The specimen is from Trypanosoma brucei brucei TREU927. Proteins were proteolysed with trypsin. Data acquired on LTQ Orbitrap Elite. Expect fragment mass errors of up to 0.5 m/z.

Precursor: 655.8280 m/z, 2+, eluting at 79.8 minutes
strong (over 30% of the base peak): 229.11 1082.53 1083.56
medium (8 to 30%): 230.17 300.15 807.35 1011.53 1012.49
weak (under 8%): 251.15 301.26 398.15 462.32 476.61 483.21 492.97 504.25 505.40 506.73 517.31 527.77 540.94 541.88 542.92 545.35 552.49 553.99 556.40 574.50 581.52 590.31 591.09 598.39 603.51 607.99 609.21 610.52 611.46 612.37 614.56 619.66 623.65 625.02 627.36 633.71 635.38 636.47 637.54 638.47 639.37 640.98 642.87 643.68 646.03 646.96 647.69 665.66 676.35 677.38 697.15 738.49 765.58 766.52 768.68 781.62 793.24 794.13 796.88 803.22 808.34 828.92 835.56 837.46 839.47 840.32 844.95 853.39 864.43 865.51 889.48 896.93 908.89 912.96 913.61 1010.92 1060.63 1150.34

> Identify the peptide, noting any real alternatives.
#1 LHFFMMGFAPL [0.99]

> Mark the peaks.
* 229.11 = y2
* 300.15 = y3
* 504.25 = y5
* 635.38 = y6
* 766.52 = y7
* 545.35 = b4
* 676.35 = b5
* 807.35 = b6
* 864.43 = b7
* 1011.53 = b8
* 1082.53 = b9
* 646.96 = prec-H2O²⁺
* 505.40 = y5 M+1
* 677.38 = b5 M+1
* 808.34 = b6 M+1
* 865.51 = b7 M+1
* 1012.49 = b8 M+1
* 1083.56 = b9 M+1

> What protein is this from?
Tubulin beta chain (TB927.1.2330, Q4GYY6), residues 263 to 273.

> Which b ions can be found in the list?
b4, b5, b6, b7, b8 and b9.